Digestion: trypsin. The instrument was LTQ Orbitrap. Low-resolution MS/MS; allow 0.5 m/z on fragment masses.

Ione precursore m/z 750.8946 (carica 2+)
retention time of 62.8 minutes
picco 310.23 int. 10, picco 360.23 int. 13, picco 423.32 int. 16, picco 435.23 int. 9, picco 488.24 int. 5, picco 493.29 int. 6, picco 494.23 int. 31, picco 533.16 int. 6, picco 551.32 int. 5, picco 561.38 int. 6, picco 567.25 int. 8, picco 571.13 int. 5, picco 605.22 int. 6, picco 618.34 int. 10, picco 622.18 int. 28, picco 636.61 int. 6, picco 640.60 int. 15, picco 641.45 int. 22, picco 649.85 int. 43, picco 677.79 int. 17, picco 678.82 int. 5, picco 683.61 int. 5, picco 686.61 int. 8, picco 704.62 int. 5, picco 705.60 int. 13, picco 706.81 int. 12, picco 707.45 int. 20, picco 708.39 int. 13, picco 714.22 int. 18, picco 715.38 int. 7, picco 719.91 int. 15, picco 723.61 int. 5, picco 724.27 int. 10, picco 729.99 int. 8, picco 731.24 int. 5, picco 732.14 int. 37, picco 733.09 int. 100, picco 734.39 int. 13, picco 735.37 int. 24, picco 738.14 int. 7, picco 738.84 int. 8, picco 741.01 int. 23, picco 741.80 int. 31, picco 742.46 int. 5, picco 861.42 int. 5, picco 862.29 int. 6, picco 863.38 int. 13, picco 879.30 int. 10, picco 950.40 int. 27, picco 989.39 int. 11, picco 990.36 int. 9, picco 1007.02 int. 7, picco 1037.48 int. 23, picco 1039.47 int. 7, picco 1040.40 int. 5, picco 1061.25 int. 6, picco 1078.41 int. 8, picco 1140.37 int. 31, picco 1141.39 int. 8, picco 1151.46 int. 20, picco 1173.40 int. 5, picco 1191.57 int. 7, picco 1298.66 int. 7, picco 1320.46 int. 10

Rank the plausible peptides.
TTFNSSQLQALER[Label:13C(6)], confident, 99%

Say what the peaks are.
y11²⁺ = 649.85, y4 = 494.23, precursor-H2O²⁺ = 741.80, y5 = 622.18, y8 = 950.40, y6 = 735.37, y9 = 1037.48, y10 = 1151.46, y7-H2O²⁺ or y3 = 423.32, y7 = 863.38, b9-H2O = 989.39, b12 = 1320.46, y2 = 310.23, b8 = 879.30, y10-H2O²⁺ = 567.25, b10 = 1078.41, b11 = 1191.57, y11 = 1298.66, b8-NH3 = 862.29, b5-H2O = 533.16, y5-NH3 = 605.22, b8-H2O = 861.42, b11-H2O = 1173.40

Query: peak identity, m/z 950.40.
The ion observed at m/z 950.40 is y8. It represents the last 8 residues (SQLQALER), charge 1+.

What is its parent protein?
Paired mesoderm homeobox protein 1 (Prrx1, P63013), residues 99 to 111 (shared; other genes: 1).

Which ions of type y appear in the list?
y2, y4, y5, y6, y7, y8, y9, y10 and y11.

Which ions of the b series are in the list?
b8, b10, b11 and b12.